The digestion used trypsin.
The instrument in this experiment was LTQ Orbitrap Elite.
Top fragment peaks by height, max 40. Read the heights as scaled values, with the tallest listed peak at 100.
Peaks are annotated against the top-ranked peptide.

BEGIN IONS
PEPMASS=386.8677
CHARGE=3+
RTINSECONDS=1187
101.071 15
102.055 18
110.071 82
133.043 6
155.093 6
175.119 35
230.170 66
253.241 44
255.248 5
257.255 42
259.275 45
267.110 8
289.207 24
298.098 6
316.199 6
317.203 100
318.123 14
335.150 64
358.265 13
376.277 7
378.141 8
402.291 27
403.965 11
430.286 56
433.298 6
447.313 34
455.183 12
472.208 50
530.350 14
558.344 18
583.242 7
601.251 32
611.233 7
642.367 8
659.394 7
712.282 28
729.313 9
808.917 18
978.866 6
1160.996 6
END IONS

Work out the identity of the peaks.
y1+ (175.119), y2+ (335.150), y3+ (472.208), y4+ (601.251), y5+ (729.313), b1+ (317.203), b2+ (430.286), b3+ (558.344), y2-NH3+ (318.123), y3-NH3+ (455.183), y4-H2O+ (583.242), y5-NH3+ (712.282), a1+ (289.207), a2+ (402.291), a3+ (530.350), int EH (267.110), int HC(cam) (298.098), immonium Q (101.071), immonium E (102.055), immonium H (110.071), immonium C(cam) (133.043), whole tag (230.170)

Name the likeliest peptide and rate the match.
1. (tmt)-SLQEHC(cam)R 0.99